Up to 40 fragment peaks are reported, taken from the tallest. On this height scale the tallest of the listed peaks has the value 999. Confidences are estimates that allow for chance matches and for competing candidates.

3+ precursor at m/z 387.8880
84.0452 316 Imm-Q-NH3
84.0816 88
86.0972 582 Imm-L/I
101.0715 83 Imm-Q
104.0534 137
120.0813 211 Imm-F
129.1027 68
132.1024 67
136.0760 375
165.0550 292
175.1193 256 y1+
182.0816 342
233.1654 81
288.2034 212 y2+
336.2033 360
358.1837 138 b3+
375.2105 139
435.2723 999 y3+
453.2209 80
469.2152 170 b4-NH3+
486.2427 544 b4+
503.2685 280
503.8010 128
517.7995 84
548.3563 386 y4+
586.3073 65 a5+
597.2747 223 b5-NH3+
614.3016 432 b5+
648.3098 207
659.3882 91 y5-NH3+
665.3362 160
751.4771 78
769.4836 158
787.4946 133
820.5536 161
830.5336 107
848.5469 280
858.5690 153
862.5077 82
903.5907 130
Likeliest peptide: SRNQQIFLR [very high]
Calculated monoisotopic mass: 1160.6414 Da; Share of listed intensity explained: 53%; Bond coverage: 6 of 8; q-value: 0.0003; Order not shown by the fragments: S1-N3

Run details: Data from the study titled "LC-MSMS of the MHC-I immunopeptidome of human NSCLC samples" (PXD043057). Sample: Homo sapiens. The sample: material: lung tumor tissue; clinical group: non-small cell lung carcinoma; extract: MHC class I immunoprecipitation (W6/32), eluted peptides. These are peptides measured without any protease digest. Spectra were acquired on orbitrap.